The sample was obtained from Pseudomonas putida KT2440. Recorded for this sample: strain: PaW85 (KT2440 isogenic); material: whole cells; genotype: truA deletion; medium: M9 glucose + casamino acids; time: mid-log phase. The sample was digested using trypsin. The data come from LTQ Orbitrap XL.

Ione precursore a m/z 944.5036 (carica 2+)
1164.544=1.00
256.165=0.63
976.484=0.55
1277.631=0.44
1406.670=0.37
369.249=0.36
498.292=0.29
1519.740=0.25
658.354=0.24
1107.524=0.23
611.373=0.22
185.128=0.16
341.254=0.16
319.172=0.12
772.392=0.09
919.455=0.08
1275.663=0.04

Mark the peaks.
y3 +SGR (319.172), y6 +PEL (658.354), y7 +N (772.392), y8 +F (919.455), y9 +G (976.484), y10 +M (1107.524), y11 +G (1164.544), y12 +L (1277.631), y13 +E (1406.670), b2 +IA (185.128), b3 +A (256.165), b4 +I (369.249), b6 +LE (611.373), a4 (341.254)

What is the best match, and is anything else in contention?
IAAILELGMGFNPELSGR
How sure: high

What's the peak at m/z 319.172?
For m/z 319.172, the assignment is y3: the last 3 residues (SGR), charge 1+.

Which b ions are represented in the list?
b2, b3, b4 and b6.